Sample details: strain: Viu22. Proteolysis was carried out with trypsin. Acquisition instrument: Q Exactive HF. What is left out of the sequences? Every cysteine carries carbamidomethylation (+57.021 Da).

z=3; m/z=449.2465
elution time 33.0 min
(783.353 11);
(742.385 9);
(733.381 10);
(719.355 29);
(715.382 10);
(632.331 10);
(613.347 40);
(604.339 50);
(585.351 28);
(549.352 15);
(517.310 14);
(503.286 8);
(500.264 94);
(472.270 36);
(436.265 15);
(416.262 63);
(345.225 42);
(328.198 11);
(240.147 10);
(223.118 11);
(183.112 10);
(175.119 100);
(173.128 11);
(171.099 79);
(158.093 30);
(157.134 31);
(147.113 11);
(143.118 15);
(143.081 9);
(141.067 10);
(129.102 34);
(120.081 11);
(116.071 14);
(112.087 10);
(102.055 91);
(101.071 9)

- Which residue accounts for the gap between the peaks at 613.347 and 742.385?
  The spacing comes out at 129.038. That corresponds to glutamate (E), residue mass 129.043.

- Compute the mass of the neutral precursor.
  1344.718 Da; that is (m/z − 1.00728) times 3.

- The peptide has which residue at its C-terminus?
  Arginine (R)

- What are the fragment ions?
  y1 = 175.119; y3 = 345.225; y4 = 416.262; y5 = 517.310; y6 = 604.339; y7 = 733.381; b4 = 500.264; b5 = 613.347; b6 = 742.385; y1-NH3 = 158.093; y3-NH3 = 328.198; b2-CH4SO = 240.147; b4-CH4SO = 436.265; b5-CH4SO = 549.352; a4 = 472.270; a5 = 585.351; imm. E = 102.055; imm. R-NH3 = 112.087

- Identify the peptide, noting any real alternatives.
  M(ox)RPVIESTAGIR (99%)

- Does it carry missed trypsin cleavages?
  Zero missed sites.

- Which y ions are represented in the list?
  y1, y3, y4, y5, y6 and y7.